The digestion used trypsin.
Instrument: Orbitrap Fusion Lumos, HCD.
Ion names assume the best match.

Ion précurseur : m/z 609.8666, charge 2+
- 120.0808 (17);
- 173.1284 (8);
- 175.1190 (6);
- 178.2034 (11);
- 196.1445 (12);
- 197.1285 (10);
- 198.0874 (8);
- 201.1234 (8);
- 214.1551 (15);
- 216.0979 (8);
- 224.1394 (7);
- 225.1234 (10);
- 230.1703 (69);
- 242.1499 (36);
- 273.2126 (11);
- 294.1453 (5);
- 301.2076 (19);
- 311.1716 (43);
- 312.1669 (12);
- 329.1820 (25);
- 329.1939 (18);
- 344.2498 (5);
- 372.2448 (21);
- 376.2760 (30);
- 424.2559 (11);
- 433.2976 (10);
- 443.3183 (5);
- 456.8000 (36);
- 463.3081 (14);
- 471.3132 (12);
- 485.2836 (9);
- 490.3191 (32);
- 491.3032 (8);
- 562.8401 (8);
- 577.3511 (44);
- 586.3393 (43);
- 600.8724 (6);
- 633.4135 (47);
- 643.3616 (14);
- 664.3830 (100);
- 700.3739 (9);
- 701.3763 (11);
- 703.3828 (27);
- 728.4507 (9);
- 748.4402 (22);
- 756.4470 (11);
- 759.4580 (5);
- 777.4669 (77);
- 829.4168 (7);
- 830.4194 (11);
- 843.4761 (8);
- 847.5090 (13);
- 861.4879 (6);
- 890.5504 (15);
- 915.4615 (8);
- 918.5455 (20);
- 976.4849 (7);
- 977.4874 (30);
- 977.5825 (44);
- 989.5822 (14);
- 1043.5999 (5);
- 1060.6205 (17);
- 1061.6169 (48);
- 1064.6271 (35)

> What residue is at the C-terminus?
K, that is, lysine.

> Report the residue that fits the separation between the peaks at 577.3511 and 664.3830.
A gap of 87.0319 fits serine (S), residue mass 87.0320.

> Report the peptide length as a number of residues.
It contains 10 residues.

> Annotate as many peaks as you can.
mz,ion
376.2760,y(1)
433.2976,y(2)
490.3191,y(3)
577.3511,y(4)
664.3830,y(5)
777.4669,y(6)
890.5504,y(7)
977.5825,y(8)
242.1499,b(2)
329.1820,b(3)
759.4580,y(6)-H2O
224.1394,b(2)-H2O
225.1234,b(2)-NH3
311.1716,b(3)-H2O
424.2559,b(4)-H2O
214.1551,a(2)
173.1284,int. SI-CO
198.0874,int. QS-H2O
201.1234,int. SI
216.0979,int. QS
230.1703,cleaved tag

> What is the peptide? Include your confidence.
1) IQSILSSGGK[TMT6plex] - almost certain, 99%